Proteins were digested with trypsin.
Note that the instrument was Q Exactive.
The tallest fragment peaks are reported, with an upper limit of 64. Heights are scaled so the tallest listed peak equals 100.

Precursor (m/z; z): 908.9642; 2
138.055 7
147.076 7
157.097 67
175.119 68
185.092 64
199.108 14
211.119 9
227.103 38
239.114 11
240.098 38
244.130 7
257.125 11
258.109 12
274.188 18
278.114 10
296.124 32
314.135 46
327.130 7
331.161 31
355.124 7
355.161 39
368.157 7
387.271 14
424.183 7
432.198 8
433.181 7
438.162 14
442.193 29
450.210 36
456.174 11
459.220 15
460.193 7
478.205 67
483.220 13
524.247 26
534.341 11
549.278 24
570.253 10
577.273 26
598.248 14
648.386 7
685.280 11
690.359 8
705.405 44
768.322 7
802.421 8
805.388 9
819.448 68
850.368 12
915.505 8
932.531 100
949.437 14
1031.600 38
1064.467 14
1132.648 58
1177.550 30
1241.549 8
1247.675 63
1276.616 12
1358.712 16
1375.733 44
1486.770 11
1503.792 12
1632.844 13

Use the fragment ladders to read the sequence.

The precursor, m/z 908.9642 with charge state 2+, has neutral mass 1815.914 Da.

y ladder, starting at 19.018 for water plus a proton, read from the C-terminus:
y1 175.119: +156.101 = R
y2 274.188: +99.069 = V
y3 387.271: +113.083 = L/I
y4 534.341: +147.070 = F
y5 648.386: +114.045 = N
y6 705.405: +57.019 = G
y7 819.448: +114.043 = N
y8 932.531: +113.083 = L/I
y9 1031.600: +99.069 = V
y10 1132.648: +101.048 = T
y11 1247.675: +115.027 = D
y12 1375.733: +128.058 = Q
y13 1503.792: +128.059 = Q
y14 1632.844: +129.052 = E
MH+ exceeds the last y ion by 184.08, corresponding to a gap that may be P + S (this step gives no order)

b ladder, read from the N-terminal end, beginning with a proton (1.007):
b2 185.092: +184.085 = a gap that may be P + S (this step gives no order)
b3 314.135: +129.043 = E
b4 442.193: +128.058 = Q
b5 570.253: +128.060 = Q
b6 685.280: +115.027 = D

The steps fix <184.085>EQQDTVLNGNFLVR, where a mass stands for residues that they leave open. L is written for L/I.

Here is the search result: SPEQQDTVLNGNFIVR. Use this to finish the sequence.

184.085 = SP (calculated 184.085)
The whole peptide comes to 1815.912 Da, against 1815.914 measured.

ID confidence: 99%
Peak identities: y1 (175.119), y2 (274.188), y3 (387.271), y4 (534.341), y5 (648.386), y6 (705.405), y7 (819.448), y8 (932.531), y9 (1031.600), y10 (1132.648), y11 (1247.675), y12 (1375.733), y13 (1503.792), y14 (1632.844), b2 (185.092), b3 (314.135), b4 (442.193), b5 (570.253), b6 (685.280), y7-NH3 (802.421), y8-NH3 (915.505), y12-NH3 (1358.712), y13-NH3 (1486.770), b3-H2O (296.124), b4-H2O (424.183), b7-H2O (768.322), a2 (157.097), int PE-CO (199.108), int PE (227.103), int EQ-H2O (240.098), int QQ (257.125), int EQ (258.109), int PEQ (355.161), int NGNF (433.181), int PEQQ (483.220), int PEQQD (598.248)